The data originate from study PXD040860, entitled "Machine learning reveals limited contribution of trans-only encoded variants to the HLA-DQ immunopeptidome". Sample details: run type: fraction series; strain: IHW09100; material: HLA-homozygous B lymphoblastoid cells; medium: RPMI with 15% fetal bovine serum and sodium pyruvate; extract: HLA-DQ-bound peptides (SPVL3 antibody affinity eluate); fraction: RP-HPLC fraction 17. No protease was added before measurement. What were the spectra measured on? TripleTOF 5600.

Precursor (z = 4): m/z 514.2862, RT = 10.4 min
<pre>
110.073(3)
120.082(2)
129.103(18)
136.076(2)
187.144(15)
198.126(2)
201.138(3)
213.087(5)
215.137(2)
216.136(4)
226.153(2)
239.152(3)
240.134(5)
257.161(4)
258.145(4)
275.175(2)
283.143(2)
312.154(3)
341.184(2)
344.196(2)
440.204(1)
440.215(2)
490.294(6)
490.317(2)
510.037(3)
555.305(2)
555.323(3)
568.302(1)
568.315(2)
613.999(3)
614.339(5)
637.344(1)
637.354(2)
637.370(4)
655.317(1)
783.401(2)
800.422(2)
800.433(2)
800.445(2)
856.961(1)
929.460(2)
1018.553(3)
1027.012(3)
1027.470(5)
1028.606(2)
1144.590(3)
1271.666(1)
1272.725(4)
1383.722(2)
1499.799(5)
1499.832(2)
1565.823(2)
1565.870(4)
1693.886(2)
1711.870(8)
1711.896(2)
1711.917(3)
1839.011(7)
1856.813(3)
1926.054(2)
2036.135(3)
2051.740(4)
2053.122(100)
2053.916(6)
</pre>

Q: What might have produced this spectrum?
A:
1. TIKPDVQKSKEYFSKQK | secure

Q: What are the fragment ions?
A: 120.082 [immonium F], 129.103 [y1-H2O], 136.076 [immonium Y], 187.144 [a2], 215.137 [b2], 257.161 [y2-H2O], 258.145 [y2-NH3], 275.175 [y2], 312.154 [internal PDV], 490.294 [y4], 510.037 [p-NH3^4], 555.305 [b5], 568.302 [internal PDVQK], 613.999 [y15^3], 614.339 [y15^3 iso1], 637.354 [b6-NH3], 637.370 [y5], 783.401 [y6-NH3], 800.433 [y6], 929.460 [y7], 1144.590 [y9], 1383.722 [y11-NH3], 1499.832 [y12], 1693.886 [y14-H2O], 1711.896 [y14]